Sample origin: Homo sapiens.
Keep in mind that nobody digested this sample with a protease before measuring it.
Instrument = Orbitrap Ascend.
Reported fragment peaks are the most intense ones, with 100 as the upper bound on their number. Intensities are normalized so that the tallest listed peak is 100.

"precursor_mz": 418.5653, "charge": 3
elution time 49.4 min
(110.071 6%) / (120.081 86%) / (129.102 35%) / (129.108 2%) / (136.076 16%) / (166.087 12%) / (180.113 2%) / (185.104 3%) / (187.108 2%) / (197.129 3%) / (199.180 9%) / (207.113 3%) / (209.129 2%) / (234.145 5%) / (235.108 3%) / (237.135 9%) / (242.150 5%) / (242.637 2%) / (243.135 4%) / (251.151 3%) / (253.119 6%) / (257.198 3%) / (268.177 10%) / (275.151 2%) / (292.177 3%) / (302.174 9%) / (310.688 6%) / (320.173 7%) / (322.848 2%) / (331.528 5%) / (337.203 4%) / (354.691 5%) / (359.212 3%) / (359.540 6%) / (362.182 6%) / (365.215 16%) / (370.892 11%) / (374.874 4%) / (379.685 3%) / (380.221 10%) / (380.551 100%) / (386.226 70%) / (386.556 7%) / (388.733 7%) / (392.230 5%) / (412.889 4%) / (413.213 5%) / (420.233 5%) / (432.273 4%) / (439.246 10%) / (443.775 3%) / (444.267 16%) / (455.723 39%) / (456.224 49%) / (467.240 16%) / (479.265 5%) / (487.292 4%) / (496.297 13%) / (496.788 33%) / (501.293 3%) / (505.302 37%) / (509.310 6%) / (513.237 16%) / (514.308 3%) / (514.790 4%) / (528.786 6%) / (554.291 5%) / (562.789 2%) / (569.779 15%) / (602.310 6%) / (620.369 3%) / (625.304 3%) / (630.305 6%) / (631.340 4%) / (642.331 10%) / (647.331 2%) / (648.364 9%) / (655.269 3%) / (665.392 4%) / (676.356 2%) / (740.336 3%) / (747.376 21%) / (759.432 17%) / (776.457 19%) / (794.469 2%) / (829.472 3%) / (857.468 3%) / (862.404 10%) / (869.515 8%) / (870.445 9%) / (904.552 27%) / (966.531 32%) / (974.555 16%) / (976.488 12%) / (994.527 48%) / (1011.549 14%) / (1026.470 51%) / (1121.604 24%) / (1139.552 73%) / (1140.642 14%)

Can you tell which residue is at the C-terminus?
It is leucine or isoleucine (L/I).

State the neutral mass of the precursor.
Neutral mass: 1252.674 Da; formula: (m/z − 1.00728) × 3.

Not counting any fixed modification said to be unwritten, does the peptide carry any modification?
No, there is none to report.

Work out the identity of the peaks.
320.173 [b2 +RY], 467.240 [b3 +F], 630.305 [b4 +Y], 857.468 [b6 +KV], 994.527 [b7 +H], 242.150 [y2-H2O], 243.135 [y2-NH3], 479.265 [y4-NH3], 420.233 [b6-H2O++], 292.177 [a2], 439.246 [a3], 602.310 [a4], 829.472 [a6], 966.531 [a7], 412.889 [prec-NH3+++], 110.071 [H immonium], 120.081 [F immonium], 136.076 [Y immonium]

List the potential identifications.
RYFYKVHQL [99%]

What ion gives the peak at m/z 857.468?
m/z 857.468 represents b6, namely the first 6 residues (RYFYKV), charge 1+.

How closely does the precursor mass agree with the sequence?
That is an error of +1.9 ppm, since the calculated m/z is 418.5645.

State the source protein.
BSD domain-containing protein 1 (BSDC1, Q9NW68), residues 189 to 197.